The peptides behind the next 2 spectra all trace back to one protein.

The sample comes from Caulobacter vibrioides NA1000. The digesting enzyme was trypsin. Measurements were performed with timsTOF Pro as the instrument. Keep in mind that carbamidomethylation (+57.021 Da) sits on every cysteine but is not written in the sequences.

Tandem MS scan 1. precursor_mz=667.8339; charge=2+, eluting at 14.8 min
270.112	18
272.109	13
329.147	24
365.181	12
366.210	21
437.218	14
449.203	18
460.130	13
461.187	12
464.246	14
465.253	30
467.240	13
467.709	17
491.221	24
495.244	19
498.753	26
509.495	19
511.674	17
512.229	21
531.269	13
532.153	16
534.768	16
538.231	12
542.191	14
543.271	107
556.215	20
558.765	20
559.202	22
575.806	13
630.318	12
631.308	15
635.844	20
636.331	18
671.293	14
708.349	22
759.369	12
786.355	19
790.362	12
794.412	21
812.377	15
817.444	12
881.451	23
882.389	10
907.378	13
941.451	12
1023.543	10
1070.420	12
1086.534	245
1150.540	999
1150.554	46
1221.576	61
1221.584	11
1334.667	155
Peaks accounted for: 365.181 y3 +M(ox)AK, 464.246 y4 +V, 794.412 y7 +SDK, 881.451 y8 +S, 1150.540 y11 +PGD, 1221.576 y12 +A, 817.444 y8-64, 1086.534 y11-64, 1334.667 prec, 559.202 int(PGDSSD)
Best hit: IAPGDSSDKVM(ox)AK (prob. 99%)

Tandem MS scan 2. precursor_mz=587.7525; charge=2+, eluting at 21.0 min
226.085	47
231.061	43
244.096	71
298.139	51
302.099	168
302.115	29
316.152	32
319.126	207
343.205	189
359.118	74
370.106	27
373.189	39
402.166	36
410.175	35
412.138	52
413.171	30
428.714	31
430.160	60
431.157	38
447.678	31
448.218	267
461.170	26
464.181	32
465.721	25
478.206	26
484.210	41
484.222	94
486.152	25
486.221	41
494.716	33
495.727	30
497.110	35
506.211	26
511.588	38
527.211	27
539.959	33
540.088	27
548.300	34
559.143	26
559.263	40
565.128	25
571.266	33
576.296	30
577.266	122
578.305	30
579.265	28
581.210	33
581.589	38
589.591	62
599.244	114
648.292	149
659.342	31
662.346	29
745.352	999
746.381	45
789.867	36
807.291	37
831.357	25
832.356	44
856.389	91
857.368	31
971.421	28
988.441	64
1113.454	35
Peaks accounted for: 448.218 y3 +WDK, 577.266 y4 +E, 648.292 y5 +A, 745.352 y6 +P, 988.441 y8 +DQ, 494.716 y8^2, 302.099 b3 +ADD, 430.160 b4 +Q, 527.211 b5 +P, 856.389 y7-17, 971.421 y8-17, 412.138 b4-18, 581.210 b6-17, 402.166 a4, 231.061 int(DD), 298.139 int(PAE), 302.115 int(WD), 359.118 int(DDQ), 431.157 int(EWD), 484.222 int(PAEW), 599.244 int(PAEWD)
Best hit: ADDQPAEWDK (prob. 99%)

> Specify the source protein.
Carboxypeptidase S (CCNA_00773, A0A0H3C6J6).

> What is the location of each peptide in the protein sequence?
ADDQPAEWDK (72-81), IAPGDSSDKVMAK (367-379).

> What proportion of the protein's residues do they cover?
Sequence coverage is 5% (23 of 492 residues).